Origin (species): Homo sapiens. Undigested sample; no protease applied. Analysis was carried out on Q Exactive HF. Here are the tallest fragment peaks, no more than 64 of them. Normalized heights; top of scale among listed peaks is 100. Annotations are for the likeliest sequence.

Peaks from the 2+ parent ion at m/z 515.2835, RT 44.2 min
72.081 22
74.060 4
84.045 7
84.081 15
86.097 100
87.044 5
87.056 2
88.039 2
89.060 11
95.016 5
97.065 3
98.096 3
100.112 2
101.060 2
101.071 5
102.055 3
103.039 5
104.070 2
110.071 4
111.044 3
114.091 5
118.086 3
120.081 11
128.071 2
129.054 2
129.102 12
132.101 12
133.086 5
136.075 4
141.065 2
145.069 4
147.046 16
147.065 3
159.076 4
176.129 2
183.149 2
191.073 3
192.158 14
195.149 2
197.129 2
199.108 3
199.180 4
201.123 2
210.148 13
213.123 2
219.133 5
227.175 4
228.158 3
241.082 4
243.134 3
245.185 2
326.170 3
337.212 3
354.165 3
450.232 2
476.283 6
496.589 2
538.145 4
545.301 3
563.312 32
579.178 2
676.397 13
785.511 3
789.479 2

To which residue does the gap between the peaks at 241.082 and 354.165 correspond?
Measured gap 113.083 versus residue mass 113.084: a match to leucine or isoleucine (L/I).

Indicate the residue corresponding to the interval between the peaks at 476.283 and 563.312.
Subtraction gives 87.029, which matches the residue mass of serine (S) (87.032).

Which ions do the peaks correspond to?
132.101 y1 +L; 219.133 y2 +S; 476.283 y4 +RT; 563.312 y5 +S; 676.397 y6 +L; 789.479 y7 +L; 241.082 b2 +(pyro)-QE; 354.165 b3 +L; 114.091 y1-H2O; 201.123 y2-H2O; 545.301 y5-H2O; 84.045 a1; 326.170 a3; 199.180 internal LL-CO; 227.175 internal LL; 243.134 internal EL; 74.060 Imm-T; 86.097 Imm-L/I; 101.071 Imm-Q; 102.055 Imm-E

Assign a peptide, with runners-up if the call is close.
(pyro)-QELLSRTSL
Estimated confidence: firm

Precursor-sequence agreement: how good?
The theoretical value, m/z 515.2824, yields a relative error of +2.2 ppm.